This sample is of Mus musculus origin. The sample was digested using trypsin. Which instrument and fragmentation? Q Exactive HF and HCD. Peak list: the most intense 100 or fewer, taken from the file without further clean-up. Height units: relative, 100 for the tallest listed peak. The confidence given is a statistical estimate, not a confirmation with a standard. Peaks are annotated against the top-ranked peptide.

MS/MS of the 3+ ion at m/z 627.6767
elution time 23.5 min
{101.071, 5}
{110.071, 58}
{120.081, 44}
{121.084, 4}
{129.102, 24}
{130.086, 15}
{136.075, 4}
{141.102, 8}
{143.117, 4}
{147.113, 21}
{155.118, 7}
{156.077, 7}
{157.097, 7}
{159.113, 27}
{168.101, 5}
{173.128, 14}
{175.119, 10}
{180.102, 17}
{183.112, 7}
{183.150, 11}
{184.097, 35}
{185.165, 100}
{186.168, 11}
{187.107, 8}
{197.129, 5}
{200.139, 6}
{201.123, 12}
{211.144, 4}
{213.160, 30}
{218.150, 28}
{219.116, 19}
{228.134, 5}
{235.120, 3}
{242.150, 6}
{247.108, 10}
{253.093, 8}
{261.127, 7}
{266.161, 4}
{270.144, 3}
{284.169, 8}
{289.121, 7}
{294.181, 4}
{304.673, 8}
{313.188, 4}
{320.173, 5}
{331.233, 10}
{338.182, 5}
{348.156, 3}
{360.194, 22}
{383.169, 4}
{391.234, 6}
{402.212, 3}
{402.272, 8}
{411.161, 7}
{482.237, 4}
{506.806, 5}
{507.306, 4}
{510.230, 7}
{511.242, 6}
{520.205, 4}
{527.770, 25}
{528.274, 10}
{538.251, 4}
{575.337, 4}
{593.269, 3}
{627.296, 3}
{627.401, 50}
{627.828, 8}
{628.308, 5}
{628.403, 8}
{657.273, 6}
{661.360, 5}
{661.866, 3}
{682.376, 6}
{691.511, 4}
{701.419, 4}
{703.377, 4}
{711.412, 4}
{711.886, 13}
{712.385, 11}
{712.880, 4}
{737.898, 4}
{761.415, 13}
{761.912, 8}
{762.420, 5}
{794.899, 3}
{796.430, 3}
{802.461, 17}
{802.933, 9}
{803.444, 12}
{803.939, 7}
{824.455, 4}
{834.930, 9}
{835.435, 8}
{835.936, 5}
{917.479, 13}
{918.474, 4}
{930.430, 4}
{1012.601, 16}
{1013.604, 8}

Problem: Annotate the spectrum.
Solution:
- 110.071: imm. H
- 129.102: y1-H2O+
- 130.086: y1-NH3+
- 147.113: y1+
- 183.150: int PI-CO
- 185.165: a2+
- 186.168: a2+ isotope
- 200.139: y2-H2O+
- 201.123: y2-NH3+
- 211.144: int PI
- 213.160: b2+
- 218.150: y2+
- 219.116: int M[Oxidation]V-CO
- 235.120: int HP
- 247.108: int M[Oxidation]V
- 253.093: int DH
- 261.127: int IM[Oxidation]
- 331.233: y3+
- 348.156: int M[Oxidation]VT
- 360.194: b3+
- 402.272: y4+
- 411.161: int TGDH
- 506.806: y9++
- 507.306: y9++ isotope
- 575.337: y10++
- 661.360: y12++
- 661.866: y12++ isotope
- 682.376: int PITAK[Succinyl]A
- 701.419: y6+
- 703.377: y13-NH3++
- 711.886: y13++
- 712.385: y13++ isotope
- 761.415: y14++
- 761.912: y14++ isotope
- 762.420: y14++ 2nd isotope
- 802.461: y7+
- 802.933: y15-CH4SO++
- 834.930: y15++
- 835.435: y15++ isotope
- 835.936: y15++ 2nd isotope
- 1012.601: y9+
- 1013.604: y9+ isotope

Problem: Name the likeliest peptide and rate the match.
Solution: VIM[Oxidation]VTGDHPITAK[Succinyl]AIAK
Certainty: 0.99

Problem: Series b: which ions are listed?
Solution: b2 and b3.

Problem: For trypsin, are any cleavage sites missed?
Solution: No missed cleavages.

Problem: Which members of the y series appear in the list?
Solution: y1, y2, y3, y4, y6, y7, y9, y10, y12, y13, y14 and y15.